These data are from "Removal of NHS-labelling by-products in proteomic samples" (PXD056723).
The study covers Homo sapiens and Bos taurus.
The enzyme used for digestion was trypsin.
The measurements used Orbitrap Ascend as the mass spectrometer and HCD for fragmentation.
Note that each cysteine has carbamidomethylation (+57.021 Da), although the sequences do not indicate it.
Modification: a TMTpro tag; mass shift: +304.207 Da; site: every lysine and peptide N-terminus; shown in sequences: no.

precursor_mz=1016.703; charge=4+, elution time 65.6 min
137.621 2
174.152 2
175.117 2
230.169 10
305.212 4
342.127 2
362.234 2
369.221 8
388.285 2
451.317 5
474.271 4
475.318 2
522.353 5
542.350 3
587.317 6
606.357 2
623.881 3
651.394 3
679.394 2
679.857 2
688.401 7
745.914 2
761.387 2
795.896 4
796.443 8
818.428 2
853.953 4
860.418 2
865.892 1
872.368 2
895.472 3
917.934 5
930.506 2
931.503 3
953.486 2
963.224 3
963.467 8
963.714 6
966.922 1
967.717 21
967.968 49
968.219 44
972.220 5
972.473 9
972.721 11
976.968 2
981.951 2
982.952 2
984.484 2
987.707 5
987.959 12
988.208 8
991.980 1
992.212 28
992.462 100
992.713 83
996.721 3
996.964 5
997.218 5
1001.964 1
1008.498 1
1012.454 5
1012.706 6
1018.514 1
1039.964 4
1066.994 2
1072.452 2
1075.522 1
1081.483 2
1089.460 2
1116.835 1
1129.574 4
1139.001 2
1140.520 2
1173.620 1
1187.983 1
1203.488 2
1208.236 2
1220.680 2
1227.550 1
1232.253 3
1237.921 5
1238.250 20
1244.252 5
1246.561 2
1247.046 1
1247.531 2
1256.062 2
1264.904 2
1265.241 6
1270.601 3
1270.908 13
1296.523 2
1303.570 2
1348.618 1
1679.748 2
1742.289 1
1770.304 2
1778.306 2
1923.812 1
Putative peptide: GLMAGGRPEGQYS[Phospho]EDEDT[Phospho]DTDEYKEAK 0.98
Elemental formula: C147[13C]21H264N36[15N]6O67P2S
Cleavages seen: 18 of 26
Stretches of unproven order: A4-R7, P8-E9, G10-Q11, S13-D15, D17-T18
Explained peaks:
* 451.32 = y1+
* 522.35 = y2+
* 651.39 = y3+
* 542.35 = y4++
* 623.88 = y5++
* 688.40 = y6++
* 745.91 = y7++
* 796.44 = y8++
* 853.95 = y9++
* 1001.96 = y11++
* 362.23 = b1+
* 475.32 = b2+
* 606.36 = b3+
* 474.27 = b7++
* 1173.62 = b9+
* 587.32 = b9++
* 679.86 = b11++
* 761.39 = b12++
* 966.92 = b15++
* 679.39 = y6-H2O++
* 895.47 = y10-H3PO4++
* 930.51 = b7-NH3+
* 795.90 = b13-H3PO4++
* 860.42 = b14-H3PO4++
* 917.93 = b15-H3PO4++
* 1039.96 = b17-H3PO4++
* 1187.98 = b19-H3PO4++
* 992.21 = prec-H3PO4++++
* 1012.45 = prec-NH3++++
* 305.21 = intact tag
* 992.46 = prec-H3PO4++++ iso1
* 992.71 = prec-H3PO4++++ iso2
* 1012.71 = prec-NH3++++ iso1